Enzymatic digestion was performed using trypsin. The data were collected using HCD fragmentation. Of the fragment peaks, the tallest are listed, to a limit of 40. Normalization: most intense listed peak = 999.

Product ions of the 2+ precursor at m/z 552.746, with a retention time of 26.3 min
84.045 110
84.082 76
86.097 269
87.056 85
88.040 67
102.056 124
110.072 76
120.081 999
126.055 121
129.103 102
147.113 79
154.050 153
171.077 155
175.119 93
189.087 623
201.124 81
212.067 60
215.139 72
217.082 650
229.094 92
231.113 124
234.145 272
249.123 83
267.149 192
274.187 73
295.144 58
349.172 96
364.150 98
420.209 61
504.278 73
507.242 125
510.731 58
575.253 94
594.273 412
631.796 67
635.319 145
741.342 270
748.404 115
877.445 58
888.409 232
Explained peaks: E-H2O immonium = 84.05 | K-NH3 immonium = 84.08 | D immonium = 88.04 | E immonium = 102.06 | F immonium = 120.08 | y1-H2O = 129.10 | y1 = 147.11 | a2 = 189.09 | b2 = 217.08 | y2 = 234.15 | int. FF-CO = 267.15 | int. FF = 295.14 | y3 = 349.17 | b3 = 364.15 | y4 = 420.21 | y5 = 507.24 | y6 = 594.27 | y7 = 741.34 | y8 = 888.41
Putative peptide: SEFFSSADSK 99%
Formula: C48H69N11O19 | Calculated monoisotopic mass: 1103.4771 Da | Share of listed intensity explained: 68% | Cleavages seen: 8 of 9 | Precursor neutral mass: 1103.477 Da
Looks chimeric with: NNELMTEVR (2+), giving y1 = 175.12 | b2 = 229.09 | y2 = 274.19 | y4 = 504.28 | y5 = 635.32 | y6 = 748.40 | y7 = 877.45